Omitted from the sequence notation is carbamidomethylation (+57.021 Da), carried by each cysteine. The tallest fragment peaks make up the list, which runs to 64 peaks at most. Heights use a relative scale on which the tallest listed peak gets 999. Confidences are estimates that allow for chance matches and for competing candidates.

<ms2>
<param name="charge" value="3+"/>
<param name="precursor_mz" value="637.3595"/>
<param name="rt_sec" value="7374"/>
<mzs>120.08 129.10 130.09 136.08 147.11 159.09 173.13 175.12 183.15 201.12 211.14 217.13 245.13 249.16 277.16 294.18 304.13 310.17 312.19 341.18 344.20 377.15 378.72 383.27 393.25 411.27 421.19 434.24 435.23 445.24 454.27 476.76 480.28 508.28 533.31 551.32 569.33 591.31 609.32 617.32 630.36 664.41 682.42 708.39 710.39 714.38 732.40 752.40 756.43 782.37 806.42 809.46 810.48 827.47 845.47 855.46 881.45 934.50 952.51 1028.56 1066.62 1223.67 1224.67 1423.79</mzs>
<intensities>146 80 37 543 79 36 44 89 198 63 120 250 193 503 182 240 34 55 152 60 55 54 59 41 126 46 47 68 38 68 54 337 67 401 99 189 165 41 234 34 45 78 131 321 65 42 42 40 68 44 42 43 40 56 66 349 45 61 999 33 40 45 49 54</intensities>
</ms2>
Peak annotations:
147.11  y(1)
310.17  y(2)
508.28  y(4)
609.32  y(5)
708.39  y(6)
855.46  y(7)
952.51  y(8)
476.76  y(8)²⁺
533.31  y(9)²⁺
1223.67  y(11)
1423.79  y(13)
277.16  b(2)
845.47  b(8)
129.10  y(1)-H2O
130.09  y(1)-NH3
591.31  y(5)-H2O
934.50  y(8)-H2O
756.43  b(7)-H2O
827.47  b(8)-H2O
249.16  a(2)
173.13  TV-CO internal
183.15  LP-CO internal
201.12  TV internal
211.14  LP internal
217.13  PF-CO internal
245.13  PF internal
294.18  PIT-H2O internal
312.19  PIT internal
344.20  PFV internal
445.24  PFVT internal
569.33  PITVSA internal
120.08  immonium F
136.08  immonium Y
1224.67  y(11) M+1
Peptide: YLPITVSALPFVTPTYK
Confidence: 99%
Mods: none
Formula: C94H144N18O24
Error: -1.8 ppm
Matched intensity: 78%
Cleavages seen: 11 of 16
Precursor neutral mass: 1909.057 Da
Residues whose order the peaks leave open: Y1-L2, P3-I4, T5-V6, S7-A8, P14-T15

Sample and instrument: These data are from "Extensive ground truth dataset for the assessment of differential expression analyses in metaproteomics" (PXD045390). Proteins were proteolysed with trypsin. Instrument: Orbitrap Exploris 480 (fragmentation by HCD).